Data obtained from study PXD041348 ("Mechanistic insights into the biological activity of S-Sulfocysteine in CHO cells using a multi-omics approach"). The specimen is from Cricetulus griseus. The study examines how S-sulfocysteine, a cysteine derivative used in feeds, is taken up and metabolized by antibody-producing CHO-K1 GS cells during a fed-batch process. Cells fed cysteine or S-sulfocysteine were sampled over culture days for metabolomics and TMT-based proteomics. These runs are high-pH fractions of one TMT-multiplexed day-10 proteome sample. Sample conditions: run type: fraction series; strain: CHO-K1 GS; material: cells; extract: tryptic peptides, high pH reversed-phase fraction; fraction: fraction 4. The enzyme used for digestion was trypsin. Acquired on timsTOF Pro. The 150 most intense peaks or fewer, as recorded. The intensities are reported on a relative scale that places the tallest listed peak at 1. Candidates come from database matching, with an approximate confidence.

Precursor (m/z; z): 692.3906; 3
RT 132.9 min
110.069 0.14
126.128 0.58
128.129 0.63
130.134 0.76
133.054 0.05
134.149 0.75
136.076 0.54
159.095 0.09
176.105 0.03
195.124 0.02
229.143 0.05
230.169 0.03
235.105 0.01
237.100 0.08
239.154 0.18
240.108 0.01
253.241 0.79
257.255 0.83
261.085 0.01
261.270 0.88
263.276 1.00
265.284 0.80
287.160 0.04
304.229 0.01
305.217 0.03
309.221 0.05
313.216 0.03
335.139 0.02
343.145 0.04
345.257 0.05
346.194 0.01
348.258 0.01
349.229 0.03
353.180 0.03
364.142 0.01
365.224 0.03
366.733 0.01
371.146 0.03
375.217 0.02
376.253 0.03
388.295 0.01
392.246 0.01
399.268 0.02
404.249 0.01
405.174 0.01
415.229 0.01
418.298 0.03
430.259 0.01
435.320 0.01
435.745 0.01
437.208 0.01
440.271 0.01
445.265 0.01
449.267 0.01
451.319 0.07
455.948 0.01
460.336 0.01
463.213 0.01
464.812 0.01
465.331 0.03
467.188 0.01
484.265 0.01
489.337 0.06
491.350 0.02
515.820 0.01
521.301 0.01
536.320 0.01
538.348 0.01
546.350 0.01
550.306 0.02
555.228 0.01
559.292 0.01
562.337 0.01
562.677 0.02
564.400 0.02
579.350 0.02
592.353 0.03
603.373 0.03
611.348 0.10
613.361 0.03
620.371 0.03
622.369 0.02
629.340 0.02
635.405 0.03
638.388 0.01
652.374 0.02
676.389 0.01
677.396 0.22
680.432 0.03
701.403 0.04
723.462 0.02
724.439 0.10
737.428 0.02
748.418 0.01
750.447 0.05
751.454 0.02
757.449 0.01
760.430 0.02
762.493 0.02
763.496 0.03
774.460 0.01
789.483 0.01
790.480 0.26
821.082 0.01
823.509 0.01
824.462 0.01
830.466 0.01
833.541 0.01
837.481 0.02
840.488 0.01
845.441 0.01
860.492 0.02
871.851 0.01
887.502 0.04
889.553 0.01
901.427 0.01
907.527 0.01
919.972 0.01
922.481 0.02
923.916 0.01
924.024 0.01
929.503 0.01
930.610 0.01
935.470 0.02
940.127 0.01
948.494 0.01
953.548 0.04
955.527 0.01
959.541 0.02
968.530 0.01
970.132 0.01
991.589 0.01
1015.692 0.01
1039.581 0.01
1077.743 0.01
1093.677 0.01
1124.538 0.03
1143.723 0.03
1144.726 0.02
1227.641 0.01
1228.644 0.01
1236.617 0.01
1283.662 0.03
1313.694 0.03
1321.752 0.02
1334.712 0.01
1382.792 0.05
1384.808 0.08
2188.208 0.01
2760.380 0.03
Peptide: (tmtpro)-ALMGLYNGQVLC(cam)K(tmtpro)
Estimated confidence: near certain, 99%
Mods: a TMTpro tag on the N-terminus, carbamidomethylation on C12 and a TMTpro tag on K13
Molecular formula: C80[13C]14H157N19[15N]4O24S2
Share of listed intensity explained: 37%
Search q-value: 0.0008
Species: Cricetulus griseus
Stretches of unproven order: N7-Q9
Peak labels: {"130.134": "reporter", "134.149": "reporter", "128.129": "reporter", "126.128": "reporter", "136.076": "immonium Y", "790.480": "b5", "677.396": "b4", "611.348": "y2", "724.439": "y3", "451.319": "y1", "489.337": "b2", "953.548": "b6", "305.217": "whole tag", "620.371": "b3", "376.253": "b1", "823.509": "y4", "348.258": "a1", "1334.712": "b10-17"}